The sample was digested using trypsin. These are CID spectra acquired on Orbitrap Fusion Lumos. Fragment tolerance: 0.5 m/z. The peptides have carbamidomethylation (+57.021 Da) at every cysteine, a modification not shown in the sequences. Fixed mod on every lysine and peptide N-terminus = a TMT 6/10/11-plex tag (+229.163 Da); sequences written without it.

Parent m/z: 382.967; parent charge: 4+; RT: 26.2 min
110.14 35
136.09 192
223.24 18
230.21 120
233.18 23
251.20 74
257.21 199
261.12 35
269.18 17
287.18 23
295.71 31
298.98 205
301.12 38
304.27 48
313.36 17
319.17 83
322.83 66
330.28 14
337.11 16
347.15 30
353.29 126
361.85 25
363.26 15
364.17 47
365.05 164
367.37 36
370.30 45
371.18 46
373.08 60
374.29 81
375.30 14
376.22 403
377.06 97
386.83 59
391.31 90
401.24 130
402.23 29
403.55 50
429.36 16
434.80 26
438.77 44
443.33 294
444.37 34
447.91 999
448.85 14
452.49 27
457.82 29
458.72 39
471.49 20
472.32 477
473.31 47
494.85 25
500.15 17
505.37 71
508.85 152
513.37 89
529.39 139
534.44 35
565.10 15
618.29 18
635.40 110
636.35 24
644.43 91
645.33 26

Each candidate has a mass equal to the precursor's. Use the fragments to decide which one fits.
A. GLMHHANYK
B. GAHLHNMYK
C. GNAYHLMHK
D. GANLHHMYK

C, sequence GNAYHLMHK. A count of matched b and y ions gives 8 for A, 6 for B, 17 for C and 7 for D.

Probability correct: 0.99
Fragment matches: imm H at 110.14 | imm Y at 136.09 | y2^2+ at 257.21 | b1 at 287.18 | y5^3+ at 298.98 | y6^3+ at 353.29 | y1 at 376.22 | y1 isotope at 377.06 | b5^2+ at 386.83 | b2 at 401.24 | b2 isotope at 402.23 | b6^2+ at 443.33 | y5^2+ at 447.91 | b3 at 472.32 | b3 isotope at 473.31 | b7^2+ at 508.85 | y2 at 513.37 | y6^2+ at 529.39 | b4 at 635.40 | b4 isotope at 636.35 | y3 at 644.43 | y3 isotope at 645.33